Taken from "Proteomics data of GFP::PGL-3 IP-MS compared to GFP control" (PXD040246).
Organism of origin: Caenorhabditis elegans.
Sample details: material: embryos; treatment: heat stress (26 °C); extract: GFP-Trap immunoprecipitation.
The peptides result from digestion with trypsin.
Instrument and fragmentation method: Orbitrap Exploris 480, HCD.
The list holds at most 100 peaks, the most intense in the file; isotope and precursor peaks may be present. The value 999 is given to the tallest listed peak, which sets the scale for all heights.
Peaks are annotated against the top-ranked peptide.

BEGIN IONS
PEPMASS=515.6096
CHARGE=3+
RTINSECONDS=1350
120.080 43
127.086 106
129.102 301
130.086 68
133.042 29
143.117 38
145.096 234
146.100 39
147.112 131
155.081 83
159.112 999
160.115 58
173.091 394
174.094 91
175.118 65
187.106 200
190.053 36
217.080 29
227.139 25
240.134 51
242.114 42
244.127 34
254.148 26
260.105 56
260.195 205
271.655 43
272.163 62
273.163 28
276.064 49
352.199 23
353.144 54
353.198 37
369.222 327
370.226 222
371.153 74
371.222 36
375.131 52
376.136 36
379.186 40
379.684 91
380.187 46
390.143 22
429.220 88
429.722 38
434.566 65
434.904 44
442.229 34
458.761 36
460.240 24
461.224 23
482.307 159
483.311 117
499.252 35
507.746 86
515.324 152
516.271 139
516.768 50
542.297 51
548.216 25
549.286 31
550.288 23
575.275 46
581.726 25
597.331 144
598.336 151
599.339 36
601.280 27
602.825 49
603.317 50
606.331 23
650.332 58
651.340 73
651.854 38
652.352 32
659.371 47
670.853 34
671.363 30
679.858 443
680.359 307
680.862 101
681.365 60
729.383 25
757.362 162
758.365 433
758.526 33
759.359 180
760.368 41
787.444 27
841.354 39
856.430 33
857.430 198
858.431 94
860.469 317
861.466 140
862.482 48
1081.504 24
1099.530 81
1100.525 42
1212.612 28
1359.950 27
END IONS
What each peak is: y1-H2O+ at 129.102, y1-NH3+ at 130.086, y1+ at 147.112, a2+ at 159.112, a2+ iso1 at 160.115, b2+ at 187.106, internal-GPS at 242.114, b3+ at 244.127, internal-VGP at 254.148, y2+ at 260.195, internal-GPSE at 371.153, y12+++ at 434.566, y12+++ iso1 at 434.904, internal-PSEK at 442.229, y5+ at 549.286, y5+ iso1 at 550.288, internal-PITSSD at 601.280, y11++ at 602.825, y6+ at 650.332, y12++ at 651.340, y13-H2O++ at 670.853, y13++ at 679.858, y13++ iso1 at 680.359, y13++ iso2 at 680.862, y13++ iso3 at 681.365, y14++ at 729.383, y8+ at 860.469, y8+ iso1 at 861.466
Possible sequences:
#1 SVGPSEKPITSSDLK (near certain)
PTMs: none; Chemical formula: C66H113N17O25; Theoretical neutral mass: 1543.8094 Da; Mass error: -1.5 ppm; Explained intensity: 41%; Bond coverage: 9 of 14; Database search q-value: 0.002; From protein: Ribonuclease T2 protein rnst-2 (rnst-2, O61887); Residues: 153-167; Order taken from the database: S5-K7, P8-I9, S11-D13